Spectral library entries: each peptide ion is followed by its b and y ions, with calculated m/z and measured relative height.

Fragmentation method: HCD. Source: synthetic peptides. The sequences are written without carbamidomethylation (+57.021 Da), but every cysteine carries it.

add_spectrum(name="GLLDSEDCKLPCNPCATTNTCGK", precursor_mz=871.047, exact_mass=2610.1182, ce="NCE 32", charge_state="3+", peaks={147.113: (3, "y_1"), 171.113: (30, "b_2"), 204.134: (9, "y_2"), 284.197: (16, "b_3"), 290.131: (2, "y_5++"), 364.165: (17, "y_3"), 399.224: (11, "b_4"), 465.213: (13, "y_4"), 486.256: (3, "b_5"), 506.713: (2, "y_9++"), 509.729: (1, "b_9++"), 555.239: (66, "y_10++"), 579.255: (18, "y_5"), 612.261: (3, "y_11++"), 614.798: (1, "b_11++"), 615.298: (5, "b_6"), 680.303: (26, "y_6"), 692.276: (2, "y_12++"), 730.325: (5, "b_7"), 740.802: (28, "y_13++"), 751.834: (1, "b_13++"), 781.351: (40, "y_7"), 797.345: (4, "y_14++"), 852.388: (46, "y_8"), 861.392: (7, "y_15++"), 890.356: (4, "b_8"), 941.407: (10, "y_16++"), 998.921: (7, "y_17++"), 1012.419: (25, "y_9"), 1018.451: (12, "b_9"), 1063.442: (4, "y_18++"), 1106.958: (11, "y_19++"), 1109.471: (100, "y_10"), 1131.535: (42, "b_10"), 1164.472: (14, "y_20++"), 1221.014: (3, "y_21++"), 1223.514: (17, "y_11"), 1228.588: (2, "b_11"), 1383.545: (4, "y_12"), 1388.618: (3, "b_12"), 1480.598: (43, "y_13"), 1502.661: (7, "b_13"), 1593.682: (5, "y_14")})

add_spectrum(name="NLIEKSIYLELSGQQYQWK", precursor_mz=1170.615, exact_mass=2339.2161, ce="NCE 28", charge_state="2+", peaks={228.134: (42, "b_2"), 333.192: (50, "y_2"), 341.218: (57, "b_3"), 461.251: (26, "y_3"), 470.261: (48, "b_4"), 598.356: (17, "b_5"), 624.314: (32, "y_4"), 685.388: (38, "b_6"), 752.373: (28, "y_5"), 798.472: (36, "b_7"), 880.431: (11, "y_6"), 935.989: (39, "y_15++"), 937.453: (73, "y_7"), 940.494: (3, "b_16++"), 961.535: (46, "b_8"), 1000.510: (35, "y_16++"), 1004.523: (4, "b_17++"), 1024.485: (100, "y_8"), 1057.052: (30, "y_17++"), 1074.619: (45, "b_9"), 1097.563: (15, "b_18++"), 1113.594: (11, "y_18++"), 1137.569: (71, "y_9"), 1203.662: (36, "b_10"), 1266.611: (78, "y_10"), 1316.746: (36, "b_11"), 1379.695: (60, "y_11"), 1403.778: (21, "b_12"), 1542.759: (73, "y_12"), 1588.858: (5, "b_14"), 1655.843: (17, "y_13"), 1742.875: (26, "y_14")})

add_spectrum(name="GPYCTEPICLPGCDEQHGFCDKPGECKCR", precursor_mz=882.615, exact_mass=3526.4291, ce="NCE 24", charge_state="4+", peaks={155.081: (14, "b_2"), 175.119: (3, "y_1"), 318.145: (15, "b_3"), 453.700: (12, "y_7++"), 478.175: (15, "b_4"), 517.747: (15, "y_8++"), 579.223: (6, "b_5"), 636.603: (4, "y_15+++"), 708.266: (41, "b_6"), 757.321: (9, "y_12++"), 779.647: (61, "y_19+++"), 805.319: (3, "b_7"), 817.342: (8, "y_20+++"), 825.850: (5, "y_13++"), 870.685: (12, "y_21+++"), 906.392: (13, "y_7"), 918.403: (18, "b_8"), 940.731: (100, "y_23+++"), 954.401: (6, "y_15++"), 983.745: (10, "y_24+++"), 1017.428: (11, "y_25+++"), 1034.487: (6, "y_8"), 1070.771: (7, "y_26+++"), 1078.433: (17, "b_9"), 1091.930: (4, "y_17++"), 1120.440: (10, "y_18++"), 1168.967: (80, "y_19++"), 1191.517: (12, "b_10"), 1225.509: (14, "y_20++"), 1305.524: (11, "y_21++"), 1410.593: (6, "y_23++")})

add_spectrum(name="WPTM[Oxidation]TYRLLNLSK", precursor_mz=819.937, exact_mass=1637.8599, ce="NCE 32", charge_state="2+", peaks={147.113: (57, "y_1"), 234.145: (88, "y_2"), 284.139: (17, "b_2"), 347.229: (49, "y_3"), 385.187: (17, "b_3"), 461.272: (46, "y_4"), 646.826: (39, "b_10++"), 726.898: (100, "y_12++"), 1405.730: (13, "b_11")})

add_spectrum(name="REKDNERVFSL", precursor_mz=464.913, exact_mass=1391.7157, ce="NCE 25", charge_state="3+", peaks={132.102: (29, "y_1"), 219.134: (23, "y_2"), 265.140: (5, "b_4++"), 322.162: (1, "b_5++"), 366.202: (1, "y_3"), 386.683: (1, "b_6++"), 414.246: (2, "b_3"), 514.268: (12, "b_8++"), 529.273: (4, "b_4"), 587.802: (66, "b_9++"), 621.372: (4, "y_5"), 631.318: (100, "b_10++"), 750.414: (3, "y_6"), 864.457: (3, "y_7")})

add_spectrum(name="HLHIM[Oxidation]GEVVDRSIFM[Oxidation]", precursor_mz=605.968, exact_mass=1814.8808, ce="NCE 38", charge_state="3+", peaks={166.053: (100, "y_1"), 194.608: (2, "b_3++"), 251.150: (61, "b_2"), 313.122: (18, "y_2"), 324.668: (23, "b_5++"), 353.179: (20, "b_6++"), 388.209: (38, "b_3"), 417.700: (29, "b_7++"), 467.234: (3, "b_8++"), 501.293: (19, "b_4"), 648.329: (4, "b_5"), 652.332: (4, "b_11++"), 669.339: (8, "y_5"), 695.848: (7, "b_12++"), 705.350: (5, "b_6"), 752.390: (3, "b_13++"), 784.366: (18, "y_6"), 834.393: (12, "b_7"), 883.434: (22, "y_7"), 933.461: (5, "b_8"), 982.503: (11, "y_8"), 1168.567: (4, "y_10")})

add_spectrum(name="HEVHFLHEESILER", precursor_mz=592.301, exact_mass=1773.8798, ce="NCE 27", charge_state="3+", peaks={175.119: (42, "y_1"), 267.109: (55, "b_2"), 382.198: (16, "b_6++"), 417.246: (14, "y_3"), 450.727: (28, "b_7++"), 503.236: (16, "b_4"), 506.757: (89, "y_8++"), 515.249: (42, "b_8++"), 563.299: (18, "y_9++"), 579.770: (21, "b_9++"), 617.362: (26, "y_5"), 623.286: (14, "b_10++"), 650.305: (22, "b_5"), 705.362: (47, "y_11++"), 746.404: (67, "y_6"), 754.896: (100, "y_12++"), 763.389: (47, "b_6"), 800.891: (19, "b_13++"), 819.418: (88, "y_13++"), 875.447: (60, "y_7"), 1012.506: (26, "y_8")})

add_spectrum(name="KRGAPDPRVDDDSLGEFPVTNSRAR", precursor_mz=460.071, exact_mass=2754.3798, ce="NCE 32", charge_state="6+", peaks={175.119: (12, "y_1"), 246.156: (2, "y_2"), 285.203: (1, "b_2"), 300.839: (23, "y_8+++"), 302.170: (1, "y_5++"), 313.174: (6, "b_6++"), 349.861: (1, "y_9+++"), 352.694: (13, "y_6++"), 402.228: (21, "y_7++"), 413.262: (2, "b_4"), 439.751: (1, "b_8++"), 441.553: (4, "b_12+++"), 450.754: (100, "y_8++"), 470.564: (4, "b_13+++"), 489.286: (1, "b_9++"), 489.289: (1, "y_4"), 524.288: (12, "y_9++"), 546.799: (1, "b_10++"), 570.280: (1, "b_16+++"), 588.810: (2, "y_10++"), 603.332: (2, "y_5"), 604.313: (3, "b_11++"), 617.320: (8, "y_11++"), 625.342: (39, "b_6"), 661.826: (10, "b_12++"), 704.380: (3, "y_6"), 705.342: (13, "b_13++"), 761.884: (3, "b_14++"), 790.395: (10, "b_15++"), 803.448: (1, "y_7"), 854.916: (3, "b_16++")})

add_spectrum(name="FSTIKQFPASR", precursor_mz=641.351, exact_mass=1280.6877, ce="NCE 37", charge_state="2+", peaks={175.119: (21, "y_1"), 235.108: (12, "b_2"), 262.151: (4, "y_2"), 333.188: (4, "y_3"), 336.155: (11, "b_3"), 417.235: (16, "y_7++"), 430.241: (58, "y_4"), 449.239: (1, "b_4"), 473.777: (3, "y_8++"), 524.301: (4, "y_9++"), 567.817: (8, "y_10++"), 577.309: (67, "y_5"), 705.368: (100, "y_6"), 833.463: (97, "y_7"), 852.461: (1, "b_7"), 946.547: (25, "y_8"), 1047.595: (16, "y_9"), 1134.627: (6, "y_10")})

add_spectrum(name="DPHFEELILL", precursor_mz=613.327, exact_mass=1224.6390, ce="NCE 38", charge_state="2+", peaks={132.102: (39, "y_1"), 245.186: (74, "y_2"), 350.146: (31, "b_3"), 497.214: (16, "b_4"), 626.257: (18, "b_5"), 755.299: (85, "b_6"), 868.384: (100, "b_7"), 981.468: (22, "b_8")})

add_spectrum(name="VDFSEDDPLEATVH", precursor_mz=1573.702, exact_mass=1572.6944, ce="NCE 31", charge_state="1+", peaks={156.077: (68, "y_1"), 255.145: (26, "y_2"), 356.193: (32, "y_3"), 427.230: (42, "y_4"), 556.273: (28, "y_5"), 766.409: (100, "y_7"), 808.300: (27, "b_7"), 881.436: (12, "y_8")})

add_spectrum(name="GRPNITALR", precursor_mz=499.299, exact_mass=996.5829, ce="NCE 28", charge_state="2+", peaks={175.119: (49, "y_1"), 214.130: (53, "b_2"), 288.203: (2, "y_2"), 311.183: (3, "b_3"), 320.182: (2, "b_6++"), 355.701: (3, "b_7++"), 359.240: (2, "y_3"), 392.737: (56, "y_7++"), 412.243: (2, "b_8++"), 425.226: (2, "b_4"), 460.288: (11, "y_4"), 538.310: (5, "b_5"), 573.372: (6, "y_5"), 639.357: (7, "b_6"), 687.415: (5, "y_6"), 710.394: (24, "b_7"), 784.468: (100, "y_7"), 823.478: (38, "b_8")})